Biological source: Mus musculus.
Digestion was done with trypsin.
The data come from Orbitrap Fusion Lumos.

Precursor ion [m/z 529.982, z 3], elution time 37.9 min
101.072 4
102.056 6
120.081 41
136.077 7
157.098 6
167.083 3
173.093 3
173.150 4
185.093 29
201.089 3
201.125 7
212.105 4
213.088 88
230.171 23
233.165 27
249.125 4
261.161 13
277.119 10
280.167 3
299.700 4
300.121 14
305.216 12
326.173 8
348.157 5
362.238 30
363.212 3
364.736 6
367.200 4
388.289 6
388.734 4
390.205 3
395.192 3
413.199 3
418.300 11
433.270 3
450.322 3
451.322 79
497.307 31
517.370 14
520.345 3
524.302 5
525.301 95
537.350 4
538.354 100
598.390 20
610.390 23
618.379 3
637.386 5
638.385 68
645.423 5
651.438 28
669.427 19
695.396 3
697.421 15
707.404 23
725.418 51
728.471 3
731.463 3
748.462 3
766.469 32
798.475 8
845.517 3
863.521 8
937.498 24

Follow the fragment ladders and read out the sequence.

In neutral form, the 3+ precursor at m/z 529.982 has a mass of 1586.924 Da.

y fragments, read from the C-terminus, starting with one water and one proton (19.018):
y1 451.322: +432.304 = K(+304.21)
y2 538.354: +87.032 = S
y3 651.438: +113.084 = L/I
y4 766.469: +115.031 = D
y5 863.521: +97.052 = P
The last y ion falls 724.41 short of MH+, which corresponds to a gap (residues unknown)

b ions read from the N-terminal end; the starting point is a proton (1.007):
b1 362.238: +361.231 = G with the terminal +304.21
b2 525.301: +163.063 = Y
b3 638.385: +113.084 = L/I
b4 725.418: +87.033 = S
b6 937.498: +212.080 = perhaps D + P (order unknown)
Between the last b ion and the whole peptide (MH+ - H2O): 632.42 = a gap (residues unknown)

The peptide assignment is (tmtpro)-GYLSPDLSK(tmtpro), for which the calculated mass is 1586.917 Da. These steps cannot tell L from I.

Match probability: 0.99
Assigned peaks: 451.322 y1 +K(tmtpro), 538.354 y2 +S, 651.438 y3 +L, 766.469 y4 +D, 863.521 y5 +P, 362.238 b1 +(tmtpro)-G, 525.301 b2 +Y, 638.385 b3 +L, 725.418 b4 +S, 937.498 b6 +PD, 520.345 y2-H2O, 748.462 y4-H2O, 845.517 y5-H2O, 707.404 b4-H2O, 497.307 a2, 610.390 a3, 697.421 a4, 524.302 precursor-NH3+++, 157.098 int. SP-CO, 167.083 int. SP-H2O, 185.093 int. SP, 201.125 int. LS, 213.088 int. PD, 300.121 int. SPD, 326.173 int. PDL, 136.077 immonium Y, 305.216 intact tag